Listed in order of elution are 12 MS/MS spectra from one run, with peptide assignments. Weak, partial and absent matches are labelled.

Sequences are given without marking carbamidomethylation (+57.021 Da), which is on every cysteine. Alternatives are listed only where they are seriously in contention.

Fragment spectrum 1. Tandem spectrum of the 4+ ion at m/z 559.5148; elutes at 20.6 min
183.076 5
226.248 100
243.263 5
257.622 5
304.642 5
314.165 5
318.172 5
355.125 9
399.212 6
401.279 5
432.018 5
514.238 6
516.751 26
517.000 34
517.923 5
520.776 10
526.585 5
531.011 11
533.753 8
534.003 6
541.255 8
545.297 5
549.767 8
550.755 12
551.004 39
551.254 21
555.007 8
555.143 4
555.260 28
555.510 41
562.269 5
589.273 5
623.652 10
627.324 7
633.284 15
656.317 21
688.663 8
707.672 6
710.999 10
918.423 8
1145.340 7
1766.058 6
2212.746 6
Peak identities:
m/z 257.62: y4++
m/z 314.17: y5++
m/z 399.21: y3
m/z 514.24: y4
m/z 516.75: y18++++
m/z 517.00: y18++++ isotope
m/z 520.78: y9++
m/z 551.25: b6
m/z 555.01: prec-H2O++++
m/z 555.26: prec-NH3++++
m/z 555.51: prec-NH3++++ isotope
m/z 562.27: y14+++
m/z 627.32: y5
m/z 656.32: y17+++
m/z 688.66: y18+++
m/z 707.67: y19+++
Assignment: NGPPNAHRPSS[+79.9663]PTSKIDHSR
Est. probability: 0.70
Runners-up: NGPPNAHRPS[+79.9663]SPTSKIDHSR, probability 0.15; anything else, probability 0.15
Positional isomers that this scan does not fully resolve.

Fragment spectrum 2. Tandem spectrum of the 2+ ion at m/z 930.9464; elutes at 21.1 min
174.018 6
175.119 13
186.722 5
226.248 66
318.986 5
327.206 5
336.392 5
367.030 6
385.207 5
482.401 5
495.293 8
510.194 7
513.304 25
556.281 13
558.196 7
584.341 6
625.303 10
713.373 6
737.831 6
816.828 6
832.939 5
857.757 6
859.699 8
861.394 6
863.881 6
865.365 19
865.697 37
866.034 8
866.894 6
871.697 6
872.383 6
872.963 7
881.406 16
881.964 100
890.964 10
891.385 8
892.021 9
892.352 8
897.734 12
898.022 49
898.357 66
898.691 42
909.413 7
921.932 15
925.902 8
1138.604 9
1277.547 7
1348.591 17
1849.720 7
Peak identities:
m/z 495.29: y5-H2O
m/z 513.30: y5
m/z 556.28: b5
m/z 584.34: y6
m/z 625.30: b6-H3PO4
m/z 713.37: y7
m/z 881.41: y16++
m/z 881.96: prec-H3PO4++
m/z 891.39: b8
m/z 921.93: prec-H2O++
m/z 1138.60: y11
m/z 1277.55: b11
m/z 1348.59: b12
Assignment: VGQRDS[+79.9663]PAKEEAPPATK
Est. probability: 0.90
Modified residues: phosphorylation on S6; Matched intensity: 33%; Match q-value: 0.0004

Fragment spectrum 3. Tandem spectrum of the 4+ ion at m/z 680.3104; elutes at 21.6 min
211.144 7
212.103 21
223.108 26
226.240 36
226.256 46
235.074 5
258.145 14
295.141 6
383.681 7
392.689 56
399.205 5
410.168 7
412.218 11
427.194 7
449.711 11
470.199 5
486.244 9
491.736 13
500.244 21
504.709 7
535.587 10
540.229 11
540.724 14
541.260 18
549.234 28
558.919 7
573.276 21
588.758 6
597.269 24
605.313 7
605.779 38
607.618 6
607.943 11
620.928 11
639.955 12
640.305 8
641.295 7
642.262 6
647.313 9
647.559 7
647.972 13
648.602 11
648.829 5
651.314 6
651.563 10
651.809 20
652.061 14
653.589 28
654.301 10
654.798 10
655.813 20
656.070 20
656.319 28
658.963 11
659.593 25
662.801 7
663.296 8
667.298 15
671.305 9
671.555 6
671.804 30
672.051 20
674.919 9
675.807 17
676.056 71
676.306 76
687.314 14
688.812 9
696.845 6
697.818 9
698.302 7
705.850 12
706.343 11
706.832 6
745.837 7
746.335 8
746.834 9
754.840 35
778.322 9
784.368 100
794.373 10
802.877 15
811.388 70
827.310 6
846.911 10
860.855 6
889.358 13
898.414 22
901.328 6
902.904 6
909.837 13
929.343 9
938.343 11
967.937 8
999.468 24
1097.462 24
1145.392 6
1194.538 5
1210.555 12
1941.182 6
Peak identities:
m/z 211.14: internal PI
m/z 212.10: internal NP
m/z 258.15: b2
m/z 383.68: y7-H2O++
m/z 392.69: y7++
m/z 399.21: y3
m/z 412.22: internal PISN
m/z 427.19: internal NPNT
m/z 449.71: y8++
m/z 470.20: b8++
m/z 486.24: y4
m/z 500.24: b10-H3PO4++
m/z 504.71: b9-H2O++
m/z 540.23: b10-H2O++
m/z 540.72: b10-NH3++
m/z 541.26: y15+++
m/z 549.23: b10++
m/z 573.28: y5
m/z 588.76: b11-H2O++
m/z 597.27: y11-NH3++
m/z 605.31: b12-H3PO4++
m/z 605.78: y11++
m/z 607.62: b17+++
m/z 648.83: b13-H3PO4++
m/z 654.30: b12++
m/z 654.80: b12++ isotope
m/z 655.81: prec-H3PO4++++
m/z 662.80: y12++
m/z 675.81: prec-H2O++++
m/z 676.06: prec-NH3++++
m/z 676.31: prec-NH3++++ isotope
m/z 687.31: y6
m/z 688.81: b13-H2O++
m/z 697.82: b13++
m/z 705.85: b14-H3PO4++
m/z 745.84: b14-H2O++
m/z 746.34: b14-NH3++
m/z 746.83: b14-NH3++ isotope
m/z 754.84: b14++
m/z 784.37: y7
m/z 794.37: b15-H2O++
m/z 802.88: y15-NH3++
m/z 811.39: y15++
m/z 846.91: y16++
m/z 898.41: y8
m/z 967.94: b18++
m/z 999.47: y9
m/z 1097.46: b10
m/z 1210.56: y11
Assignment: KES[+79.9663]QKGNSSAPISNPNTNPNSSSHR
Est. probability: 0.70
Runners-up: KESQKGNS[+79.9663]SAPISNPNTNPNSSSHR, probability 0.30
Positional isomers that this scan does not fully resolve.

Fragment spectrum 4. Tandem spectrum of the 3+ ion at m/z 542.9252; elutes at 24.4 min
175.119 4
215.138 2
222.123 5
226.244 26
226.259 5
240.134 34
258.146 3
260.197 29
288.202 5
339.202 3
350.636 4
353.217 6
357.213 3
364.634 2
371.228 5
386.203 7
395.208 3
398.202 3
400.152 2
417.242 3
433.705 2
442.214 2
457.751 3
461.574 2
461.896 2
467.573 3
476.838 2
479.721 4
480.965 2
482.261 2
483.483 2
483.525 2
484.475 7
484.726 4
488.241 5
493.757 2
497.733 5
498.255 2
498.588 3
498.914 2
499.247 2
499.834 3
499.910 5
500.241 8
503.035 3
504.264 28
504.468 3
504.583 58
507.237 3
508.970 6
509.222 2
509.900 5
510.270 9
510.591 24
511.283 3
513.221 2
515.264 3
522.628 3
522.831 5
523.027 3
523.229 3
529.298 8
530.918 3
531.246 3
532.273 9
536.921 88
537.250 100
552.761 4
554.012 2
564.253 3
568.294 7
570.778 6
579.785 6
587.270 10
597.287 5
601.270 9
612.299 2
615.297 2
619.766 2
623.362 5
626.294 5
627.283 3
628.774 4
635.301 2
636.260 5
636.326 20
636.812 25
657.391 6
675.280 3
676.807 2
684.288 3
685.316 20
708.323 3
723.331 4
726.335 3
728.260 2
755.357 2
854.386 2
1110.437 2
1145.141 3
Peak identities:
m/z 240.13: b2-H2O
m/z 258.15: b2
m/z 260.20: y2
m/z 353.22: b3-H2O
m/z 371.23: b3
m/z 386.20: internal EQK
m/z 433.71: y7-NH3++
m/z 442.21: y7++
m/z 457.75: y8-H3PO4++
m/z 482.26: b4-H2O
m/z 497.73: y8-H2O++
m/z 499.91: y12+++
m/z 500.24: y12+++ isotope
m/z 510.27: prec-H3PO4+++
m/z 515.26: y9-H3PO4++
m/z 529.30: y5-H3PO4
m/z 536.92: prec-H2O+++
m/z 537.25: prec-NH3+++
m/z 564.25: y9++
m/z 570.78: b10-H3PO4++
m/z 579.79: y10-H3PO4++
m/z 597.29: b5-H2O
m/z 615.30: b5
m/z 619.77: b10++
m/z 627.28: y5
m/z 628.77: y10++
m/z 635.30: b11-H3PO4++
m/z 636.33: y11-H3PO4++
m/z 657.39: y6-H3PO4
m/z 675.28: b11-H2O++
m/z 676.81: y11-NH3++
m/z 684.29: b11++
m/z 685.32: y11++
m/z 726.34: b6-H2O
m/z 854.39: b7-H2O
Assignment: EKLEDEQKS[+79.9663]AEIK
Est. probability: 0.99
Modified residues: phosphorylation on S9; Matched intensity: 52%; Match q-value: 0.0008

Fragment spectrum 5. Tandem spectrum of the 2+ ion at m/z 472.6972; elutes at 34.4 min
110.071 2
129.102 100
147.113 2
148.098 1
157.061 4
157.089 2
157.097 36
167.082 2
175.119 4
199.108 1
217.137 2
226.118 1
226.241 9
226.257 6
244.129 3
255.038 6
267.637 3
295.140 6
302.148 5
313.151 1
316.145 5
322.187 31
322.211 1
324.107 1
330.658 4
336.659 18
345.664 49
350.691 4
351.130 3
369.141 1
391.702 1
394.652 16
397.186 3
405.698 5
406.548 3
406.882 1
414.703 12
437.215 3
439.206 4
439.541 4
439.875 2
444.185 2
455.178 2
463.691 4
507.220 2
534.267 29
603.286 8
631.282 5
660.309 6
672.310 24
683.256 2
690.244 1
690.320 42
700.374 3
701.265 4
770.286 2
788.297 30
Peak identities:
m/z 129.10: a2
m/z 157.10: b2
m/z 175.12: y1
m/z 226.12: b3-H2O
m/z 244.13: b3
m/z 255.04: internal SS[+79.9663]
m/z 267.64: y4++
m/z 302.15: y5-H3PO4++
m/z 313.15: b4-H3PO4
m/z 322.19: y2
m/z 345.66: y6-H3PO4++
m/z 394.65: y6++
m/z 437.22: y3
m/z 444.19: y7++
m/z 463.69: prec-H2O++
m/z 534.27: y4
m/z 603.29: y5-H3PO4
m/z 683.26: y5-H2O
m/z 690.32: y6-H3PO4
m/z 701.27: y5
m/z 788.30: y6
Assignment: GVSS[+79.9663]PDFR
Est. probability: 0.99
Modified residues: phosphorylation on S4; Matched intensity: 72%; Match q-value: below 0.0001

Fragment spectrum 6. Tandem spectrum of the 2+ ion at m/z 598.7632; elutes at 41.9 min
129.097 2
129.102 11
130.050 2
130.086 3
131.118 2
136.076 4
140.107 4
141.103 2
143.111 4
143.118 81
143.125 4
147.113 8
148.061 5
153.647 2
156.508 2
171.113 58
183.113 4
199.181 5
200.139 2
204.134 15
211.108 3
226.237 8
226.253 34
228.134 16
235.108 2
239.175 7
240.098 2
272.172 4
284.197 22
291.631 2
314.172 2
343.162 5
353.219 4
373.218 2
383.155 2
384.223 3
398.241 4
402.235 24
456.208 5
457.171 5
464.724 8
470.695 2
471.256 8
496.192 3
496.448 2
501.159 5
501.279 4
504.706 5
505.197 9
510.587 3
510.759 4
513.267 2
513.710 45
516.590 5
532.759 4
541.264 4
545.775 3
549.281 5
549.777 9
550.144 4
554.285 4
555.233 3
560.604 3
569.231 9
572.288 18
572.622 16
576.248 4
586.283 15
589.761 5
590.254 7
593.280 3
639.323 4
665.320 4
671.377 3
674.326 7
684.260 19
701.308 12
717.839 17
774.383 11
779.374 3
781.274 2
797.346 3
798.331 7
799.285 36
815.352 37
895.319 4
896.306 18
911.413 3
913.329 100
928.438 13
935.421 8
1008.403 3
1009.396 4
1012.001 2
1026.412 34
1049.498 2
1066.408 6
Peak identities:
m/z 129.10: y1-H2O
m/z 130.09: y1-NH3
m/z 143.12: a2
m/z 147.11: y1
m/z 171.11: b2
m/z 200.14: internal LN-CO
m/z 204.13: y2
m/z 228.13: internal LN
m/z 284.20: b3
m/z 343.16: internal LND
m/z 384.22: y4-H2O
m/z 398.24: b4
m/z 402.24: y4
m/z 457.17: y8++
m/z 464.72: y9-H3PO4++
m/z 471.26: y5-H3PO4
m/z 504.71: y9-H2O++
m/z 505.20: y9-NH3++
m/z 513.27: b5
m/z 513.71: y9++
m/z 549.78: prec-H3PO4++
m/z 569.23: y5
m/z 586.28: y6-H3PO4
m/z 589.76: prec-H2O++
m/z 590.25: prec-NH3++
m/z 684.26: y6
m/z 701.31: y7-H3PO4
m/z 781.27: y7-H2O
m/z 799.29: y7
m/z 815.35: y8-H3PO4
m/z 895.32: y8-H2O
m/z 896.31: y8-NH3
m/z 913.33: y8
m/z 928.44: y9-H3PO4
m/z 1008.40: y9-H2O
m/z 1009.40: y9-NH3
m/z 1026.41: y9
Assignment: GLLNDDS[+79.9663]PTGK
Est. probability: 0.99
Modified residues: phosphorylation on S7; Matched intensity: 69%; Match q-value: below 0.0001

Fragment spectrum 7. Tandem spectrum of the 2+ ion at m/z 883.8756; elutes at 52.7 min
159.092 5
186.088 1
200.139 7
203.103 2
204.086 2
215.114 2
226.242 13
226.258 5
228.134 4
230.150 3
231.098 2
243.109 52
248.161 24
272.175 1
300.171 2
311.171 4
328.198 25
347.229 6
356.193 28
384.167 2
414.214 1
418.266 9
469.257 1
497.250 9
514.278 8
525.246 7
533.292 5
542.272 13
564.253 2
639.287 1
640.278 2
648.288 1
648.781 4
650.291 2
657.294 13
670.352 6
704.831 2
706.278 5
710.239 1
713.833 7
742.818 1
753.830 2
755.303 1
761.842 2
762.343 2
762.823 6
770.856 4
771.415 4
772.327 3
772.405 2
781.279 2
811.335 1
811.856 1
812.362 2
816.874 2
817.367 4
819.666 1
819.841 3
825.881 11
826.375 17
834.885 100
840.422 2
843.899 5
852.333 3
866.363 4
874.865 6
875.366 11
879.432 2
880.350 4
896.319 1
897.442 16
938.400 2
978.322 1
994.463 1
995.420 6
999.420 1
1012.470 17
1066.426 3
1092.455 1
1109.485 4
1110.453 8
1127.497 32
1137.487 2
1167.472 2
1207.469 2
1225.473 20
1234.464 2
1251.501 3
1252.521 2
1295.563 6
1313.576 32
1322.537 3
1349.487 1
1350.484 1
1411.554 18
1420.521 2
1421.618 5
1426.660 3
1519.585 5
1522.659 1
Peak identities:
m/z 159.09: imm W
m/z 186.09: internal AN
m/z 200.14: internal NL-CO
m/z 215.11: a3
m/z 228.13: internal NL
m/z 230.15: y2-H2O
m/z 243.11: b3
m/z 248.16: y2
m/z 272.18: internal LW-CO
m/z 300.17: internal LW
m/z 328.20: a4
m/z 347.23: y3
m/z 356.19: b4
m/z 414.21: internal NLW
m/z 418.27: y4
m/z 514.28: a5
m/z 525.25: b5-NH3
m/z 533.29: y5
m/z 542.27: b5
m/z 564.25: y11-H3PO4++
m/z 639.29: b6-H2O
m/z 640.28: b6-NH3
m/z 657.29: b6
m/z 670.35: y6
m/z 706.28: y12++
m/z 713.83: y13-H3PO4++
m/z 755.30: b7-NH3
m/z 762.82: y13++
m/z 770.86: y14-H3PO4++
m/z 772.33: b7
m/z 811.34: b8-H2O
m/z 819.84: y14++
m/z 834.89: prec-H3PO4++
m/z 840.42: y8-H3PO4
m/z 874.87: prec-H2O++
m/z 875.37: prec-NH3++
m/z 897.44: y9-H3PO4
m/z 938.40: y8
m/z 995.42: y9
m/z 999.42: b10-H3PO4
m/z 1012.47: y10-H3PO4
m/z 1110.45: y10
m/z 1127.50: y11-H3PO4
m/z 1207.47: y11-H2O
m/z 1225.47: y11
m/z 1234.46: b11
m/z 1251.50: b12-H3PO4
m/z 1313.58: y12-H3PO4
m/z 1322.54: b13-H3PO4
m/z 1349.49: b12
m/z 1350.48: b12 isotope
m/z 1411.55: y12
m/z 1420.52: b13
m/z 1421.62: b14-H3PO4
m/z 1426.66: y13-H3PO4
m/z 1519.59: b14
m/z 1522.66: b15-H3PO4
Assignment: GANLWDDGS[+79.9663]THDAVTK
Est. probability: 0.70
Runners-up: GANLWDDGST[+79.9663]HDAVTK, probability 0.30
Positional isomers that this scan does not fully resolve.

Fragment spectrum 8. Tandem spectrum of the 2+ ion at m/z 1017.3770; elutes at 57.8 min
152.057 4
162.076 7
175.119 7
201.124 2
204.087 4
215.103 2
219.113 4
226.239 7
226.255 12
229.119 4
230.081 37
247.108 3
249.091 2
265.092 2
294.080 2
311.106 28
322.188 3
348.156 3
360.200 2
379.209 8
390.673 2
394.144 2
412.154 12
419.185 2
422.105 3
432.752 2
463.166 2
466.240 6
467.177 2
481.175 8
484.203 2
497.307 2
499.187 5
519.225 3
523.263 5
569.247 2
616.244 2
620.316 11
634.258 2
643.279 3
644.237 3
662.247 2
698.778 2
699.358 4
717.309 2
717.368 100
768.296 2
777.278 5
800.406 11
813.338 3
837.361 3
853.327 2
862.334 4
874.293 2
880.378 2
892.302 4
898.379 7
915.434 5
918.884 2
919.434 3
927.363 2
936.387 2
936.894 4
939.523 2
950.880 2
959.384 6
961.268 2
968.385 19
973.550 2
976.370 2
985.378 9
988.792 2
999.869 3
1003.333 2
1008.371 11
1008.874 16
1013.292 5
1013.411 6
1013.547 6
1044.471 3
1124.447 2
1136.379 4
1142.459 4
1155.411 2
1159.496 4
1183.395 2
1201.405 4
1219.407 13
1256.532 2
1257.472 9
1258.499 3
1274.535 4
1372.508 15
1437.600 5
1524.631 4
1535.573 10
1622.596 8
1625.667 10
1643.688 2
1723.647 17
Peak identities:
m/z 175.12: y1
m/z 247.11: b2-CH4SO
m/z 249.09: internal M[+15.9949]T
m/z 311.11: b2
m/z 322.19: y2
m/z 348.16: b3-CH4SO
m/z 379.21: y3
m/z 394.14: b3-H2O
m/z 412.15: b3
m/z 466.24: y4
m/z 467.18: internal TSYD
m/z 481.18: b4-H2O
m/z 499.19: b4
m/z 523.26: y5
m/z 620.32: y6
m/z 634.26: a5
m/z 644.24: b5-H2O
m/z 662.25: b5
m/z 699.36: y7-H2O
m/z 717.37: y7
m/z 768.30: y13++
m/z 777.28: b6
m/z 800.41: y8-H3PO4
m/z 813.34: y15-H3PO4++
m/z 853.33: y15-H2O++
m/z 862.33: y15++
m/z 874.29: b7-H2O
m/z 880.38: y8-H2O
m/z 892.30: b7
m/z 898.38: y8
m/z 915.43: y9-H3PO4
m/z 968.39: prec-H3PO4++
m/z 985.38: prec-CH4SO++
m/z 1003.33: b8-H2O
m/z 1008.37: prec-H2O++
m/z 1008.87: prec-NH3++
m/z 1013.41: y9
m/z 1044.47: y10-H3PO4
m/z 1124.45: y10-H2O
m/z 1136.38: b9
m/z 1142.46: y10
m/z 1159.50: y11-H3PO4
m/z 1219.41: b10-H3PO4
m/z 1257.47: y11
m/z 1274.54: y12-H3PO4
m/z 1372.51: y12
m/z 1437.60: y13-H3PO4
m/z 1524.63: y14-H3PO4
m/z 1535.57: y13
m/z 1622.60: y14
m/z 1625.67: y15-H3PO4
m/z 1723.65: y15
Assignment: YM[+15.9949]TSYDDEDT[+79.9663]PPGSGFR
Est. probability: 0.99
Modified residues: oxidation on M2 and phosphorylation on T10; Matched intensity: 71%; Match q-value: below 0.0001

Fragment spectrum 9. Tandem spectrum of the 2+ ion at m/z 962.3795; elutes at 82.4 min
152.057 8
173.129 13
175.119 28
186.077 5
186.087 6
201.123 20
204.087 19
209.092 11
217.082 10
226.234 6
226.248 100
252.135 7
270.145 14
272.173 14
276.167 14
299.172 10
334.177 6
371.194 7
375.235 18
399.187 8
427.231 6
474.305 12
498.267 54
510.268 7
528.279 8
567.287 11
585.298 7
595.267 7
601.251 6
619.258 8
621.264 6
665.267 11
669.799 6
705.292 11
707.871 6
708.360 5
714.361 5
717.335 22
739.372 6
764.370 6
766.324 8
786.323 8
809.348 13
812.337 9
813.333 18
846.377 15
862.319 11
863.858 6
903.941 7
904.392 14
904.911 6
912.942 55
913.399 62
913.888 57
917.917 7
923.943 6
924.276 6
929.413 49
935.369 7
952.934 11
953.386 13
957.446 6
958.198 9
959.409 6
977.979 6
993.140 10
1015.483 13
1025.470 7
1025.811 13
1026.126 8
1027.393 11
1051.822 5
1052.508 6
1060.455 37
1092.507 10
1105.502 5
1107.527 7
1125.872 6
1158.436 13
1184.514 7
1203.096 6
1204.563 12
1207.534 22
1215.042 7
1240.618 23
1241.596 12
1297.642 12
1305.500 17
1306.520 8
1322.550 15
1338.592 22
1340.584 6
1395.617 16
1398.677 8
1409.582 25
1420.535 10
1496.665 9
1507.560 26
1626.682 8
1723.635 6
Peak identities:
m/z 173.13: a2
m/z 175.12: y1
m/z 201.12: b2
m/z 270.15: b3-H2O
m/z 276.17: y2
m/z 375.24: y3
m/z 399.19: b4-H2O
m/z 474.31: y4
m/z 601.25: b6-H2O
m/z 619.26: b6
m/z 705.29: y11-H3PO4++
m/z 717.34: y5
m/z 766.32: b7
m/z 813.33: y13-H3PO4++
m/z 846.38: y6
m/z 862.32: y13++
m/z 863.86: y14-H3PO4++
m/z 913.40: prec-H3PO4++
m/z 929.41: y7-H3PO4
m/z 1027.39: y7
m/z 1060.46: y8-H3PO4
m/z 1158.44: y8
m/z 1207.53: y9-H3PO4
m/z 1305.50: y9
m/z 1322.55: y10-H3PO4
m/z 1409.58: y11-H3PO4
m/z 1420.54: y10
m/z 1507.56: y11
m/z 1723.64: y13
Assignment: VTSESDFMT[+79.9663]EY[+79.9663]VVTR
Est. probability: 0.99
Modified residues: phosphorylation on T9 and phosphorylation on Y11; Matched intensity: 38%; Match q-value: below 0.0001

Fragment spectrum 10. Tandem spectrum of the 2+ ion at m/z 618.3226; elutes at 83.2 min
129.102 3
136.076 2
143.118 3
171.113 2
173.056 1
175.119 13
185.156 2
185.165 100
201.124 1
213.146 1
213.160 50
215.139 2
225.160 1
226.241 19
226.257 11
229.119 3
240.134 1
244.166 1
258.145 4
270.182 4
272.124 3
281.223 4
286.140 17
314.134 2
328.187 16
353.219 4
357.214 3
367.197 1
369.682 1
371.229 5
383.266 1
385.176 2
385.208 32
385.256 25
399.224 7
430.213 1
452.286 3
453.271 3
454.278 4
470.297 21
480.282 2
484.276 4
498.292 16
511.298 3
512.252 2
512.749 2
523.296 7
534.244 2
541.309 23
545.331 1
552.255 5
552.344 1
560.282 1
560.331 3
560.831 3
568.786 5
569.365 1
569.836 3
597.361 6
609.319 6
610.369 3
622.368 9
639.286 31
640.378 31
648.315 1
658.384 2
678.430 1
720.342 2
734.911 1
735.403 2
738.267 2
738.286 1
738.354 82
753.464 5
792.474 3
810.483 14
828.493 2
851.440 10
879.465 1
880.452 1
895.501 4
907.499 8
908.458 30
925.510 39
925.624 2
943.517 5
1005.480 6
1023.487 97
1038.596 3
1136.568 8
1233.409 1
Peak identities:
m/z 143.12: internal GI-CO
m/z 171.11: internal GI
m/z 173.06: internal DG
m/z 175.12: y1
m/z 185.17: a2
m/z 201.12: internal LD-CO
m/z 213.16: b2
m/z 229.12: internal LD
m/z 270.18: internal GIV
m/z 286.14: internal LDG
m/z 328.19: b3
m/z 357.21: a4
m/z 367.20: b4-H2O
m/z 369.68: y6++
m/z 385.21: b4
m/z 385.26: y3
m/z 399.22: internal LDGI
m/z 454.28: y4-H3PO4
m/z 470.30: a5
m/z 480.28: b5-H2O
m/z 498.29: b5
m/z 512.25: y9++
m/z 512.75: y9++ isotope
m/z 534.24: y4-H2O
m/z 541.31: y5-H3PO4
m/z 552.26: y4
m/z 568.79: y10++
m/z 569.37: a6
m/z 597.36: b6
m/z 609.32: prec-H2O++
m/z 639.29: y5
m/z 640.38: y6-H3PO4
m/z 720.34: y6-H2O
m/z 738.35: y6
m/z 753.46: y7-H3PO4
m/z 810.48: y8-H3PO4
m/z 851.44: y7
m/z 908.46: y8
m/z 925.51: y9-H3PO4
m/z 1005.48: y9-H2O
m/z 1023.49: y9
m/z 1038.60: y10-H3PO4
m/z 1136.57: y10
Assignment: VLDGIVSS[+79.9663]PLR
Est. probability: 0.99
Modified residues: phosphorylation on S8; Matched intensity: 83%; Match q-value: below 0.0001

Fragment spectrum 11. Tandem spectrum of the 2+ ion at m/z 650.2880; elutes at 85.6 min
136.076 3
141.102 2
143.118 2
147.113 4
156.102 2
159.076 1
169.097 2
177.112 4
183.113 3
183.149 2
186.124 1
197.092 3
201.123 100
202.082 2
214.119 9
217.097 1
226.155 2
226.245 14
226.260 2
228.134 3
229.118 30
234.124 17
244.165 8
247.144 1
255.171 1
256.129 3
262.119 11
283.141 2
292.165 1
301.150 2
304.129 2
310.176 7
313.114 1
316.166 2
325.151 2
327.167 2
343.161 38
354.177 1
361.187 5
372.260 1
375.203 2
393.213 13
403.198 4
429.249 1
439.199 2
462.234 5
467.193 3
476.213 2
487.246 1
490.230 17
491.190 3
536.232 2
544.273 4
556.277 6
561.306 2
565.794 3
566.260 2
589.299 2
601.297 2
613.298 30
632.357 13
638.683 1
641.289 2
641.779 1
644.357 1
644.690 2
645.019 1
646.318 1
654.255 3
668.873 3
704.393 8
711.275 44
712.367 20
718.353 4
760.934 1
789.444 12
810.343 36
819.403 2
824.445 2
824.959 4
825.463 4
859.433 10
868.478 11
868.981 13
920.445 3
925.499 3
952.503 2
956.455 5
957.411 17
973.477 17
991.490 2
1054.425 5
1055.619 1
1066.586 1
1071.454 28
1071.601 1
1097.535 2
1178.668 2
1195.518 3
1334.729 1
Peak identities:
m/z 136.08: imm Y
m/z 147.11: y1
m/z 201.12: a2
m/z 228.13: internal IN
m/z 229.12: b2
m/z 234.12: internal NF-CO
m/z 247.14: internal FV
m/z 262.12: internal NF
m/z 292.17: y2-H2O
m/z 310.18: y2
m/z 325.15: b3-H2O
m/z 343.16: b3
m/z 361.19: internal NFV
m/z 375.20: internal INF
m/z 393.21: y3-H3PO4
m/z 462.23: a4
m/z 487.25: y8-H3PO4++
m/z 490.23: b4
m/z 491.19: y3
m/z 536.23: y8++
m/z 556.28: y4-H3PO4
m/z 561.31: a5
m/z 589.30: b5
m/z 601.30: prec-H3PO4++
m/z 613.30: y5-H3PO4
m/z 641.78: prec-NH3++
m/z 646.32: b6
m/z 654.26: y4
m/z 711.28: y5
m/z 712.37: y6-H3PO4
m/z 810.34: y6
m/z 859.43: y7-H3PO4
m/z 957.41: y7
m/z 973.48: y8-H3PO4
m/z 1054.43: y8-NH3
m/z 1071.45: y8
Assignment: DINFVGYT[+79.9663]YK
Est. probability: 0.99
Modified residues: phosphorylation on T8; Matched intensity: 70%; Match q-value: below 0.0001
Another precursor seems to contribute: VNSAGIASALIQHEWKPK, 3+, precursor 650.36. Ions: b2 214.12, y2 244.17, b3 301.15, y3 372.26, y6 824.45, y7 952.50, y9 1178.67

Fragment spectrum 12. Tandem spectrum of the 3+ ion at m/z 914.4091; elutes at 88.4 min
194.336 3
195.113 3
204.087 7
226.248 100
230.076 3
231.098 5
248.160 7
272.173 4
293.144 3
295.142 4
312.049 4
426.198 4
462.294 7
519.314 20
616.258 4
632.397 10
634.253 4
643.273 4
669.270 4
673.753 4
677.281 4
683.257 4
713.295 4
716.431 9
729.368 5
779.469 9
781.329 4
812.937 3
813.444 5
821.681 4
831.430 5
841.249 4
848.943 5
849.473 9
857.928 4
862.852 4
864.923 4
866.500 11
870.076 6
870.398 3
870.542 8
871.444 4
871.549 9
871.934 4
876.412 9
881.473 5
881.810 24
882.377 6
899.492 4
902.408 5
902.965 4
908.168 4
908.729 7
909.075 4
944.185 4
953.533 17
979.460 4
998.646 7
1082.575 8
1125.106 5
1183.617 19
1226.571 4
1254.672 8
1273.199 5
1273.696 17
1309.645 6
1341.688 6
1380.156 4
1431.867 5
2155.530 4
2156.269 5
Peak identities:
m/z 248.16: y2
m/z 295.14: b3-H3PO4
m/z 462.29: y4
m/z 519.31: y5
m/z 632.40: y6
m/z 779.47: y7
m/z 849.47: y8-NH3
m/z 866.50: y8
m/z 908.73: prec-NH3+++
m/z 953.53: y9
m/z 1082.58: y10
m/z 1183.62: y11
m/z 1254.67: y12
m/z 1341.69: y13
Assignment: S[+79.9663]PQTNDTTTEGTSSATESSFIGTITK
Est. probability: 0.25
Runners-up: SPQTNDT[+79.9663]TTEGTSSATESSFIGTITK, probability 0.15; SPQTNDTTTEGTS[+79.9663]SATESSFIGTITK, probability 0.15; SPQTNDTT[+79.9663]TEGTSSATESSFIGTITK, probability 0.15; anything else, probability 0.30
Positional isomers that this scan does not fully resolve.

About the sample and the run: The sample analysed here came from Arabidopsis thaliana. The sample: strain: Col-0; genotype: wild type; material: root; treatment: abscisic acid (ABA); dose: 50 µM; time: 0 min; extract: phosphopeptide enrichment (HAMMOC). Proteolysis was carried out with trypsin. The spectra come from Q Exactive, and fragmentation was by HCD.